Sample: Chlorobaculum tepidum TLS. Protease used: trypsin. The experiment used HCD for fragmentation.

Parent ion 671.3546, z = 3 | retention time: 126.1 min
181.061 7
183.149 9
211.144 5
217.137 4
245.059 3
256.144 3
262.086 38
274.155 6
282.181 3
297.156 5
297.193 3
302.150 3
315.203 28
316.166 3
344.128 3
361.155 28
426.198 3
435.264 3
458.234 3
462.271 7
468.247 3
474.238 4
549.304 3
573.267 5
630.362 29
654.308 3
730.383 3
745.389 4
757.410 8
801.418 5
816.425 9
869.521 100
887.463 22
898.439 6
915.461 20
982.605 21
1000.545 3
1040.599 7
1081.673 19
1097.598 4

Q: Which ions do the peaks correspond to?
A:
| m/z | ion |
|---|---|
| 315.203 | y(3) |
| 462.271 | y(4) |
| 630.362 | y(6) |
| 745.389 | y(7) |
| 816.425 | y(8) |
| 887.463 | y(9) |
| 1000.545 | y(10) |
| 1097.598 | y(11) |
| 549.304 | y(11)++ |
| 730.383 | b(6) |
| 801.418 | b(7) |
| 915.461 | b(8) |
| 458.234 | b(8)++ |
| 297.193 | y(3)-H2O |
| 898.439 | b(8)-NH3 |
| 217.137 | a(2) |
| 282.181 | int. PLA |
| 316.166 | int. PAF |
| 468.247 | int. PLAAD |

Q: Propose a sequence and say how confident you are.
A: IMKDIEANPLAADPAFPAK
Reliability: confident
Probably co-isolated: NM(+15.99)VLPQALATLR, charge 2, m/z 671.88; its peaks: b(2) 262.086, b(3) 361.155, b(4) 474.238, y(8) 869.521, y(9) 982.605, y(10) 1081.673